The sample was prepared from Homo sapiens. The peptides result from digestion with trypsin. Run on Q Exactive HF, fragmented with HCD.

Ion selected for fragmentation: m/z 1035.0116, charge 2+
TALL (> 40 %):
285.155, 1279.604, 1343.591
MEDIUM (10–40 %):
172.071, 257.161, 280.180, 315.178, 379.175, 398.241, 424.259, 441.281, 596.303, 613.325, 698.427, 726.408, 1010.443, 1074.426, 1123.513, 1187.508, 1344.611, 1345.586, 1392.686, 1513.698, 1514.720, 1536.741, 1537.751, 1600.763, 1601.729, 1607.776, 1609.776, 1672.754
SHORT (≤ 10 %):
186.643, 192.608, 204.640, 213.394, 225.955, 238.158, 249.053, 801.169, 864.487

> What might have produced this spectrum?
NGLLASGIGVISFMQSDM(ox)GR, 0.95

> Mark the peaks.
172.071 (b2), 257.161 (a3), 285.155 (b3), 315.178 (y3-CH4SO), 379.175 (y3), 398.241 (b4), 596.303 (b7-NH3), 613.325 (b7), 726.408 (b8), 864.487 (b10-H2O), 1074.426 (y9), 1123.513 (y10-CH4SO), 1187.508 (y10), 1279.604 (y12-CH4SO), 1343.591 (y12), 1392.686 (y13-CH4SO), 1513.698 (y14), 1536.741 (y15-CH4SO), 1537.751 (y15-CH4SO M+1), 1600.763 (y15), 1607.776 (y16-CH4SO)